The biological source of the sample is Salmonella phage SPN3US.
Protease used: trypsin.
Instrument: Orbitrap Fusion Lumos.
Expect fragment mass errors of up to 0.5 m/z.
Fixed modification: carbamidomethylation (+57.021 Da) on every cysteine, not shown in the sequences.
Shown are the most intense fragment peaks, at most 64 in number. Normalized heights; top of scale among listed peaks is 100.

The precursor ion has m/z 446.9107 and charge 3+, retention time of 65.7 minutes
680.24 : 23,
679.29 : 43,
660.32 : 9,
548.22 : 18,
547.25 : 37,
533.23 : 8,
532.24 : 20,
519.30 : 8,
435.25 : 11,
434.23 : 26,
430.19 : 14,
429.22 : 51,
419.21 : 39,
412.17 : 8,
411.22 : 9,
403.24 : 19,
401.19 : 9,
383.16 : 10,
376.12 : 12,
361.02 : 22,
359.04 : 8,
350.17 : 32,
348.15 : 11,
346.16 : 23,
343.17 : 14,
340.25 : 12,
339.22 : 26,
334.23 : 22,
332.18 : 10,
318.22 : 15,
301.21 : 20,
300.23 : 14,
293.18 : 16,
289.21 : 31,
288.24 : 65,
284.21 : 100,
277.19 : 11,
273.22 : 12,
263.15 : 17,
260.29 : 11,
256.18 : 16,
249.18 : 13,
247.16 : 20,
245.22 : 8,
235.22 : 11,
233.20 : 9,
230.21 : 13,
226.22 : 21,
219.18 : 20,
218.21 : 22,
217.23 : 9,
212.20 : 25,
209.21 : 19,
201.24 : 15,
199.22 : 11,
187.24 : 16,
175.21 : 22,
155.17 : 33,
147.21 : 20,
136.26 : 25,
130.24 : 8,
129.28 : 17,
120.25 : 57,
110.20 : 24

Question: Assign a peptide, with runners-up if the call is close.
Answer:
1. AHPQLLFEDLR - 0.99

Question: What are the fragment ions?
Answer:
y1 175.21
y2 288.24
y3 403.24
y4 532.24
y5 679.29
b4 434.23
b5 547.25
b6 660.32
immonium H 110.20
immonium F 120.25
y4 M+1 533.23
b5 M+1 548.22
y5 M+1 680.24

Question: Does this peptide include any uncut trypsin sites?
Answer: None were missed.

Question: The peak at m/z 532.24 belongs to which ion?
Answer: The identity of the m/z 532.24 peak is y4: the last 4 residues (EDLR), charge 1+.